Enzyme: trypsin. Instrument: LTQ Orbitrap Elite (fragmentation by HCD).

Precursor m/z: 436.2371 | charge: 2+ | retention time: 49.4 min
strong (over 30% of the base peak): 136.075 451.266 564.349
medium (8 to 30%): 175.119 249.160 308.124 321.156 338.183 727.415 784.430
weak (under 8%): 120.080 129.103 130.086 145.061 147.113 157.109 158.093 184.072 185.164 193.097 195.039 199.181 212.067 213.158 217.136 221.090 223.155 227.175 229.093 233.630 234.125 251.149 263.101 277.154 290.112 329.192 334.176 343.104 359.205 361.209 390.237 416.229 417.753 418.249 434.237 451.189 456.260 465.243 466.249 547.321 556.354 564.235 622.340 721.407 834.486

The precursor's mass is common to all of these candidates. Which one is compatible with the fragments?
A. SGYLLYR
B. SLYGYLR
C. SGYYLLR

SGYLLYR, listed as A. Count of matched b and y ions: 8 for A, 3 for B and 6 for C.

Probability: 0.99
Interpreted peaks: imm Y at 136.075; b2+ at 145.061; y1-H2O+ at 157.109; y1-NH3+ at 158.093; y1+ at 175.119; internal GY-CO at 193.097; internal LL-CO at 199.181; internal GY at 221.090; internal LL at 227.175; internal YL-CO at 249.160; internal YL at 277.154; b3-H2O+ at 290.112; b3+ at 308.124; y2-NH3+ at 321.156; internal GYL at 334.176; y2+ at 338.183; internal YLL at 390.237; y3-NH3+ at 434.237; y3+ at 451.266; y4-NH3+ at 547.321; y4+ at 564.349; y5+ at 727.415; y6+ at 784.430